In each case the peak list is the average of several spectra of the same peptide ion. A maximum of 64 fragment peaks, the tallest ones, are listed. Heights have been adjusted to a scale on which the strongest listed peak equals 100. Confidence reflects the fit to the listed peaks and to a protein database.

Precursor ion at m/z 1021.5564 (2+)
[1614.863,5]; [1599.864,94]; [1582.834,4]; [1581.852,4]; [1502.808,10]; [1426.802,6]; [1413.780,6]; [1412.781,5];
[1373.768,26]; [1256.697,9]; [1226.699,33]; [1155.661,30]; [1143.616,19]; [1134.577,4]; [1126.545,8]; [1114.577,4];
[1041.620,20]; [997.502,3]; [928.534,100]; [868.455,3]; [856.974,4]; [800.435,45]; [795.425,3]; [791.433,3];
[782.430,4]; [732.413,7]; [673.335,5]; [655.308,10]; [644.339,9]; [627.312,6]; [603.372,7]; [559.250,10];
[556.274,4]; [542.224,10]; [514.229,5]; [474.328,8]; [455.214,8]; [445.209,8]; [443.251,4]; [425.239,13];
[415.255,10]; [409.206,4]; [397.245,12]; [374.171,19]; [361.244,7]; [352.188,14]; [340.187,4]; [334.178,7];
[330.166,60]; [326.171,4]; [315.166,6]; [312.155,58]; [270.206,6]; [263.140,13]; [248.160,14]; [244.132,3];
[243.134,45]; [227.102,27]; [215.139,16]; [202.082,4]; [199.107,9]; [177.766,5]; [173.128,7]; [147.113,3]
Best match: LESLPEFANLPVEELITK (near certain)
Modifications: none | Formula: C94H152N20O30 | Explained intensity: 78% | Bonds covered: 15 of 17 | Protein match: Superoxide dismutase [Mn] (sodA, P00448)
Marked peaks:
[1614.863,5] (unassigned); [1599.864,94] (y14); [1582.834,4] (y14-17); [1581.852,4] (y14-18); [1502.808,10] (y13); [1426.802,6] (unassigned); [1413.780,6] (unassigned); [1412.781,5] (unassigned);
[1373.768,26] (y12); [1256.697,9] (unassigned); [1226.699,33] (y11); [1155.661,30] (y10); [1143.616,19] (unassigned); [1134.577,4] (unassigned); [1126.545,8] (unassigned); [1114.577,4] (b10);
[1041.620,20] (y9); [997.502,3] (unassigned); [928.534,100] (y8); [868.455,3] (unassigned); [856.974,4] (y15^2+); [800.435,45] (y14^2+); [795.425,3] (unassigned); [791.433,3] (y14-18^2+);
[782.430,4] (unassigned); [732.413,7] (y6); [673.335,5] (unassigned); [655.308,10] (unassigned); [644.339,9] (unassigned); [627.312,6] (unassigned); [603.372,7] (y5); [559.250,10] (internal-PEFAN);
[556.274,4] (unassigned); [542.224,10] (unassigned); [514.229,5] (unassigned); [474.328,8] (y4); [455.214,8] (internal-PVEE); [445.209,8] (internal-PEFA); [443.251,4] (b4); [425.239,13] (b4-18);
[415.255,10] (a4); [409.206,4] (unassigned); [397.245,12] (unassigned); [374.171,19] (internal-PEF); [361.244,7] (y3); [352.188,14] (unassigned); [340.187,4] (internal-LPE); [334.178,7] (unassigned);
[330.166,60] (b3); [326.171,4] (internal-PVE); [315.166,6] (unassigned); [312.155,58] (b3-18); [270.206,6] (unassigned); [263.140,13] (unassigned); [248.160,14] (y2); [244.132,3] (unassigned);
[243.134,45] (b2); [227.102,27] (internal-PE); [215.139,16] (a2); [202.082,4] (unassigned); [199.107,9] (internal-PE-28); [177.766,5] (unassigned); [173.128,7] (unassigned); [147.113,3] (y1)

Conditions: Material from Escherichia coli was analysed. Acquired with HCD fragmentation.